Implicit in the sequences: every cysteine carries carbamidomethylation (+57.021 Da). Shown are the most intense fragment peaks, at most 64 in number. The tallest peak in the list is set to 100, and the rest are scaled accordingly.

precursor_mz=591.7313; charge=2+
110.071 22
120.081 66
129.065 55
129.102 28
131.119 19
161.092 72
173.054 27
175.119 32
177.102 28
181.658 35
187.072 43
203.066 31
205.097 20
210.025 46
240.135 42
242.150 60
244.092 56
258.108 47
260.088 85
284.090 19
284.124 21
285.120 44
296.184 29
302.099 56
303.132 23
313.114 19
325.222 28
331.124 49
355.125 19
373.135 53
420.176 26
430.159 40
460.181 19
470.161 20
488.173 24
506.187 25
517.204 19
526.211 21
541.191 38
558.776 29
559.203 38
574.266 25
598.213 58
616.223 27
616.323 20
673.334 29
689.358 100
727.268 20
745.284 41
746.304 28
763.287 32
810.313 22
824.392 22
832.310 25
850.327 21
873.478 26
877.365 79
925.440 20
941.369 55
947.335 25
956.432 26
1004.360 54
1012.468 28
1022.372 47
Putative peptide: AGEDGEGFSDGAA
Match probability: 99%
Calculated monoisotopic mass: 1181.4473 Da; Mass error: +0.7 ppm; Matched intensity: 46%; Organism: Mycobacterium tuberculosis; Observed mass: 1181.448 Da
Ions assigned:
y2	161.092
y5	420.176
y9	810.313
b2	129.065
b3	258.108
b4	373.135
b5	430.159
b6	559.203
b7	616.223
b8	763.287
b9	850.327
b11	1022.372
b4-H2O	355.125
b6-H2O	541.191
b7-H2O	598.213
b8-H2O	745.284
b9-H2O	832.310
b10-H2O	947.335
b11-H2O	1004.360
internal-GEG	244.092
internal-SDG	260.088
internal-GED-H2O	284.090
internal-GED	302.099
internal-SDGA	331.124
immonium F	120.081

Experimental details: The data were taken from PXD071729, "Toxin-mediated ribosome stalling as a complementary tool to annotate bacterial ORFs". Material from Mycobacterium tuberculosis H37Rv was analysed. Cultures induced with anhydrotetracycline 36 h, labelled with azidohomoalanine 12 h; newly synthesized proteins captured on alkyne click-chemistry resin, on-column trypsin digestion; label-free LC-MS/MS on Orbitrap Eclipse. The peptides result from digestion with trypsin. These spectra were measured on Orbitrap Eclipse.